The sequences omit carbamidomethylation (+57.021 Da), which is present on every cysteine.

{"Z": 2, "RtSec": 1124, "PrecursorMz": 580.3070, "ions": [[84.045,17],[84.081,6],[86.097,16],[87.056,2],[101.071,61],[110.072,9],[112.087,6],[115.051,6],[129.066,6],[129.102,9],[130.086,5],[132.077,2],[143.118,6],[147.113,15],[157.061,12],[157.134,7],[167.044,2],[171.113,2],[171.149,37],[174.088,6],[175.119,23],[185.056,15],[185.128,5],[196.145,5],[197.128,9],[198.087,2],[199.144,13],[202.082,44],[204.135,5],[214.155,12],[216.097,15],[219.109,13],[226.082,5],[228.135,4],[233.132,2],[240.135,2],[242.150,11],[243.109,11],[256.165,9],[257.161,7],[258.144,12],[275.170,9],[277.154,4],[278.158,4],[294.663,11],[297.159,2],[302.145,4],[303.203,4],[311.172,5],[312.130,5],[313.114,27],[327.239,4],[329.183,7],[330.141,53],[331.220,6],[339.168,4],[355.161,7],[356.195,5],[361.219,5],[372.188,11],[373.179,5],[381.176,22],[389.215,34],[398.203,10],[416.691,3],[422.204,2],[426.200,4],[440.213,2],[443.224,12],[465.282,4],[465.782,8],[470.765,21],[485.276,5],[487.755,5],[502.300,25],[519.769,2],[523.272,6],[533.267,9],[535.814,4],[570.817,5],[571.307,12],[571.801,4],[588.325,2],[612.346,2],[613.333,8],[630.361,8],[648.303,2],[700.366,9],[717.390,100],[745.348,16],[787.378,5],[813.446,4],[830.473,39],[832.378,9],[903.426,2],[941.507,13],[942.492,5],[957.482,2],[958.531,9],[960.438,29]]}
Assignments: 147.113: y1 +K; 275.170: y2 +Q; 389.215: y3 +N; 502.300: y4 +L; 630.361: y5 +Q; 717.390: y6 +S; 830.473: y7 +I; 958.531: y8 +Q; 202.082: b2 +SN; 330.141: b3 +Q; 443.224: b4 +I; 129.102: y1-H2O; 130.086: y1-NH3; 257.161: y2-H2O; 258.144: y2-NH3; 372.188: y3-NH3; 485.276: y4-NH3; 613.333: y5-NH3; 700.366: y6-NH3; 813.446: y7-NH3; 941.507: y8-NH3; 470.765: y8-H2O++; 185.056: b2-NH3; 312.130: b3-H2O; 313.114: b3-NH3; 426.200: b4-NH3; 174.088: a2; 302.145: a3; 571.307: precursor-H2O++; 198.087: SQ-H2O internal; 214.155: QI-CO internal; 216.097: SQ internal; 228.135: LN internal; 242.150: QI internal; 243.109: NQ internal; 311.172: QIS-H2O internal; 329.183: QIS internal; 356.195: NQI internal; 84.045: immonium Q-NH3; 84.081: immonium K-NH3; 86.097: immonium L/I; 87.056: immonium N; 101.071: immonium Q
Best match: SNQISQLNQK - 0.99
Modifications: none | Error: +0.1 ppm | Intensity explained: 63% | Bond coverage: 8 of 9 | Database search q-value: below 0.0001 | From protein: Polysaccharide chain length determinant N-terminal domain-containing protein (FRAAL6249, Q0RCF3) | Species: Frankia alni | Precursor neutral mass: 1158.599 Da | Residues the ladder does not order: S1-N2
Probably co-isolated: VVGASPDGDSVR, charge 2, m/z 579.79; its peaks: 175.119: y1; 199.144: b2; 256.165: b3; 361.219: y3; 533.267: y5; 745.348: y7; 832.378: y8; 960.438: y10

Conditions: Organism: Frankia alni ACN14a. Proteins briefly run into SDS-PAGE, excised as a single band, trypsin-digested; peptides analysed by nanoLC-MS/MS on a Q Exactive HF. Protein digestion was performed with trypsin.